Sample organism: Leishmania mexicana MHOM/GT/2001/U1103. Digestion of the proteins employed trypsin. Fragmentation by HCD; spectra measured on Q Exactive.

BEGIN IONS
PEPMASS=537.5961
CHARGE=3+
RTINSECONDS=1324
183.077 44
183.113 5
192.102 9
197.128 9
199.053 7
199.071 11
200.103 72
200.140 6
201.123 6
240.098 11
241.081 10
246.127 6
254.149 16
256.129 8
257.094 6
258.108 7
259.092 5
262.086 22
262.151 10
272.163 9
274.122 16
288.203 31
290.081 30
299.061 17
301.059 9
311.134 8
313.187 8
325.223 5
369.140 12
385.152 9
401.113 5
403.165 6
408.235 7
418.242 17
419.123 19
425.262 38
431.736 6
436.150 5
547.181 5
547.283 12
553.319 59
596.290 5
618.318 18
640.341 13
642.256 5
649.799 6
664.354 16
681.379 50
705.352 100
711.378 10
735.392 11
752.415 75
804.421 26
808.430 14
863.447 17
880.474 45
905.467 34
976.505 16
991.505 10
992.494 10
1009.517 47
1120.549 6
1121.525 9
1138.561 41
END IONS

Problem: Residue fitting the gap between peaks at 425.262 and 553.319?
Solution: The peaks are 128.057 apart, matching glutamine (Q) with residue mass 128.059.

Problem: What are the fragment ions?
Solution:
| m/z | ion |
|---|---|
| 183.08 | b2-NH3 |
| 200.10 | b2 |
| 240.10 | int EQ-H2O |
| 241.08 | int EE-H2O |
| 246.13 | int LC[Carbamidomethyl]-CO |
| 258.11 | int EQ |
| 259.09 | int EE |
| 262.09 | int C[Carbamidomethyl]E-CO |
| 274.12 | int LC[Carbamidomethyl] |
| 288.20 | y2 |
| 290.08 | int C[Carbamidomethyl]E |
| 313.19 | b3 |
| 385.15 | int LC[Carbamidomethyl]E-H2O |
| 401.11 | int C[Carbamidomethyl]EE-H2O |
| 403.17 | int LC[Carbamidomethyl]E |
| 408.24 | y3-NH3 |
| 419.12 | int C[Carbamidomethyl]EE |
| 425.26 | y3 |
| 547.18 | int C[Carbamidomethyl]EEQ |
| 553.32 | y4 |
| 649.80 | y10++ |
| 664.35 | y5-NH3 |
| 681.38 | y5 |
| 735.39 | y6-NH3 |
| 752.42 | y6 |
| 863.45 | y7-NH3 |
| 880.47 | y7 |
| 991.51 | y8-H2O |
| 992.49 | y8-NH3 |
| 1009.52 | y8 |
| 1120.55 | y9-H2O |
| 1121.53 | y9-NH3 |
| 1138.56 | y9 |

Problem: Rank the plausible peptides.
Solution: AQLC[Carbamidomethyl]EEQAQQHLR
Certainty: 0.99

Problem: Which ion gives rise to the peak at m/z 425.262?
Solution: Peak m/z 425.262 -> y3: the last 3 residues (HLR), charge 1+.

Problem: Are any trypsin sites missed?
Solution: There are none.

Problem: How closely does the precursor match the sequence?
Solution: Calculated m/z 537.5950 implies an error of +2.1 ppm.